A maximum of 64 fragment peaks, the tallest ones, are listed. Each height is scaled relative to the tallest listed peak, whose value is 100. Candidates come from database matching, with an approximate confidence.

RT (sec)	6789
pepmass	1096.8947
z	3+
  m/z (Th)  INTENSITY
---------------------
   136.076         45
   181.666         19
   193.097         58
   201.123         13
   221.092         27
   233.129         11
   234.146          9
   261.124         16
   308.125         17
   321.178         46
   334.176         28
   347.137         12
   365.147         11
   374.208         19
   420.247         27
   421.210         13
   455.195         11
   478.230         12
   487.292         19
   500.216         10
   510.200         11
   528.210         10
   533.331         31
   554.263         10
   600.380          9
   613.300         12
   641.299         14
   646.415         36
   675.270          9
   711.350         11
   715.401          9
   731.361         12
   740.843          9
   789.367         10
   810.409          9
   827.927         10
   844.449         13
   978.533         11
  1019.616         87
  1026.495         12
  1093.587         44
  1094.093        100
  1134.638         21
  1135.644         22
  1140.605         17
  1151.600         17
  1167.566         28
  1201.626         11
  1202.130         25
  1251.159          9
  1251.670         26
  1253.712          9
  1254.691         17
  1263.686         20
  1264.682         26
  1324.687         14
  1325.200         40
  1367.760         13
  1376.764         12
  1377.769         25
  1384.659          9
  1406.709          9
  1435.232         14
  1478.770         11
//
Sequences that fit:
#1 GYISGYFVTDPERQEAVLEDPYILLVSSK: 0.99
Modified residues: none | Calculated mass: 3287.6602 Da | Share of listed intensity explained: 73% | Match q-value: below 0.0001 | Protein's organism: Mycobacterium tuberculosis | Residues the ladder does not order: G1-Y2, T9-D10, P11-V17, P21-I23, S28-K29
Fragment matches:
1094.093 y19++ M+1
1019.616 y9+
193.097 a2+
321.178 y3+
136.076 Imm-Y
1093.587 y19++
1325.200 y23++ M+1
646.415 y6+
533.331 y5+
334.176 b3+
420.247 y4+
221.092 b2+
1264.682 y11+ M+1
1251.670 y22++ M+1
1202.130 y21++ M+1
1135.644 y10+ M+1
1134.638 y10+
1263.686 y11+
374.208 int(PYI)
487.292 int(PYIL)
308.125 int(SGY)
261.124 int(PY)
1435.232 b25++
641.299 b6+
1324.687 y23++
201.123 int(IS)
421.210 b4+
613.300 a6+
1376.764 y12+
478.230 b5+
455.195 int(SGYF)
1201.626 y21++
233.129 int(PY-CO)
1251.159 y22++
600.380 int(PYILL)
234.146 y2+

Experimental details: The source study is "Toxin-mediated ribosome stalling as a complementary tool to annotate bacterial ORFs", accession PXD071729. The biological source of the sample is Mycobacterium tuberculosis H37Rv. The proteins were cleaved with trypsin. Measurements were performed with Orbitrap Eclipse as the instrument.